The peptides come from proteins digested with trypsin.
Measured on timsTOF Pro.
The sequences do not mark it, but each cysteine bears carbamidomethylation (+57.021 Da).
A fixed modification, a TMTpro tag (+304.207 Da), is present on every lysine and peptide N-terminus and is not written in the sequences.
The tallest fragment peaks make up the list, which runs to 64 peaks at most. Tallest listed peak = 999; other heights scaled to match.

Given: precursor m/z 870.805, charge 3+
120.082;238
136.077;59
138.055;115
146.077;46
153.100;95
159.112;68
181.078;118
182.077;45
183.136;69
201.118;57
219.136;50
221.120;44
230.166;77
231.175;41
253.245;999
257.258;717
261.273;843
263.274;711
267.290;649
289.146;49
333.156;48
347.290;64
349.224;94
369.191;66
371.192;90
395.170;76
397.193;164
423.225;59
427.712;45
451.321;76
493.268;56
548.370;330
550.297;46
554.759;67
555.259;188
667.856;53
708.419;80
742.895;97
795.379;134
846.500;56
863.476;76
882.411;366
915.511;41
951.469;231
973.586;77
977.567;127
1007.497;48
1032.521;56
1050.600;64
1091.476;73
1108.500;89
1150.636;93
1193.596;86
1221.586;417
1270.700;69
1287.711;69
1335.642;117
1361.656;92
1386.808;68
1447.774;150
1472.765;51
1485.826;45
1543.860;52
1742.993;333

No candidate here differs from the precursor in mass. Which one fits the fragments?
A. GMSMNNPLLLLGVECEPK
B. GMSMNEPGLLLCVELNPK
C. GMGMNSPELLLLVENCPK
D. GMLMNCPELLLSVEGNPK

Best fit: C

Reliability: 0.99
Fragment matches: y1 at 451.321; b2 at 493.268; y2 at 548.370; b3 at 550.297; b5 at 795.379; b6 at 882.411; b8-NH3 at 1091.476; b8 at 1108.500; a9 at 1193.596; b9 at 1221.586; b11 at 1447.774